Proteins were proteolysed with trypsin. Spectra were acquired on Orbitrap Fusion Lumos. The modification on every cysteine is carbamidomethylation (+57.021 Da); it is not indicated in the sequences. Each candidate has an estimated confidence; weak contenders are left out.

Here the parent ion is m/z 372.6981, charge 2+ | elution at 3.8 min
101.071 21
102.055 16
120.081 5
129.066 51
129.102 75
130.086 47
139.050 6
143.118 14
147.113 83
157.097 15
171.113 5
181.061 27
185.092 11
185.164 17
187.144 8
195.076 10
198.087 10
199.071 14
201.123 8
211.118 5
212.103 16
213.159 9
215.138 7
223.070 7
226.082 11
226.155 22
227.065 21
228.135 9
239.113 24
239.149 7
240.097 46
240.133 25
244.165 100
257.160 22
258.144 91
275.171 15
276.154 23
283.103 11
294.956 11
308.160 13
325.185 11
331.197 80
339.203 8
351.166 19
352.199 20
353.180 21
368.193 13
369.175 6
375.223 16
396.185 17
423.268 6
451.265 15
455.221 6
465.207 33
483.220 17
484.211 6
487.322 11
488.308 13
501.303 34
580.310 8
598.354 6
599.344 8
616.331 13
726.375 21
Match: QDGLSPK
Match confidence: very high
Lower-ranked matches: -
PTMs: none
Precursor mass error: +0.4 ppm
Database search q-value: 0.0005
Order not fixed by the main ion series: G3-L4
Peaks accounted for:
mz,ion
244.165,y2+
258.144,int GLS
147.113,y1+
331.197,y3+
129.102,y1-H2O+
130.086,y1-NH3+
501.303,y5+
240.133,int GLS-H2O
226.155,y2-H2O+
227.065,b2-NH3+
101.071,a1+
483.220,b5-H2O+
396.185,b4-H2O+
616.331,y6+
283.103,b3-H2O+
226.082,b2-H2O+